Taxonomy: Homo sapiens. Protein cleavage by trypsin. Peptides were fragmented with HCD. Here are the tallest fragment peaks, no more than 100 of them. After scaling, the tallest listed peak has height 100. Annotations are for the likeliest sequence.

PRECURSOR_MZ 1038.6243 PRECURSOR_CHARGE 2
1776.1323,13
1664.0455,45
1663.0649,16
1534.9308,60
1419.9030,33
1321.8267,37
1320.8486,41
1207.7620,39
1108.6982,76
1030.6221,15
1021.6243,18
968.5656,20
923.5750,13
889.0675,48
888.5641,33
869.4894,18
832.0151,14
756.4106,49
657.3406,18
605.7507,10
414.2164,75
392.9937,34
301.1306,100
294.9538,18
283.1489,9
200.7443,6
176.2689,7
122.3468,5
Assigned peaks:
923.5750 → y7
1108.6982 → y9
1207.7620 → y10
1320.8486 → y11
1419.9030 → y12
1534.9308 → y13
832.0151 → y14++
1776.1323 → y15
888.5641 → y15++
301.1306 → b2
414.2164 → b3
657.3406 → b5
756.4106 → b6
869.4894 → b7
968.5656 → b8
889.0675 → y15++ 13C
Candidates, best first:
#1 YHLKDVIVGKIYFLLVR - 0.99
Modifications: none
Calculated mass: 2075.2296 Da
Precursor mass error: +2.2 ppm
Bond coverage: 8 of 16
Measured neutral mass: 2075.234 Da
Residues whose order the peaks leave open: Y1-H2, G9-K10, I11-R17